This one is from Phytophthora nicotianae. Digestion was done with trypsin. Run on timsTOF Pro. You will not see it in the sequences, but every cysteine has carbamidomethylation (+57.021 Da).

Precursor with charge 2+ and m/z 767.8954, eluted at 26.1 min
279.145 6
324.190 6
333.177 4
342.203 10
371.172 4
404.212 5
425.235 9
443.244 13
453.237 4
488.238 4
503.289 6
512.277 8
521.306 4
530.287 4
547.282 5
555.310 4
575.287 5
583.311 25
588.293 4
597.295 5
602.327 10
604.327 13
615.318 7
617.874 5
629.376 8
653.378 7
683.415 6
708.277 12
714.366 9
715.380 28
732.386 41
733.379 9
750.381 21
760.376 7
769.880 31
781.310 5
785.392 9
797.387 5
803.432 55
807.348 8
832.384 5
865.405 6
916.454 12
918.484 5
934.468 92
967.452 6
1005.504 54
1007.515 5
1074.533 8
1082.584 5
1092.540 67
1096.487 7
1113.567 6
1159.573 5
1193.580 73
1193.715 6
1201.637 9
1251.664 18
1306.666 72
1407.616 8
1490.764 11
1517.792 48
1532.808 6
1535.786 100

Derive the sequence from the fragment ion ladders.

The 2+ precursor ion, m/z 767.8954, has neutral mass 1533.776 Da.

y series from the C-terminal end, starting value H2O + H+ (19.018):
y(n) 333.177: +314.159 = tentatively K + W, order unknown
y(n) 404.212: +71.035 = A
y(n) 503.289: +99.077 = V
y(n) 604.327: +101.038 = T
y(n) 732.386: +128.059 = Q
y(n) 803.432: +71.046 = A
y(n) 934.468: +131.036 = M
y(n) 1005.504: +71.036 = A
y(n) 1092.540: +87.036 = S
y(n) 1193.580: +101.040 = T
y(n) 1306.666: +113.086 = L/I
The gap from the last y ion to the whole peptide (MH+) is 228.12, which corresponds to tentatively D + L/I, or E + V, order unknown

b series | from N-terminus | start H+ (1.007):
b(n) 342.203: +341.196 = residues left unassigned
b(n) 443.244: +101.041 = T
b(n) 530.287: +87.043 = S

These steps get as far as {228.12}LTSAMAQTVA{314.159}, leaving the gaps open. Each L may be isoleucine.

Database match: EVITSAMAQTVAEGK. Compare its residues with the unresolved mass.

Gap 228.12 -> EV (228.111)
Gap 314.159 -> EGK (314.159)
Total: 1533.771 Da calculated, 1533.776 Da from the precursor.

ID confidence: 99%
Marked peaks: b3-H2O at 324.19; y3 at 333.18; b3 at 342.20; y4 at 404.21; b4-H2O at 425.24; b4 at 443.24; y5 at 503.29; b5-H2O at 512.28; b5 at 530.29; b6-H2O at 583.31; y12-H2O²⁺ at 588.29; y12²⁺ at 597.30; y6 at 604.33; y7-H2O at 714.37; y7 at 732.39; b8-H2O at 785.39; y8 at 803.43; y9-H2O at 916.45; y9 at 934.47; y10 at 1005.50; y11-H2O at 1074.53; y11 at 1092.54; b11-H2O at 1113.57; y12 at 1193.58; y13 at 1306.67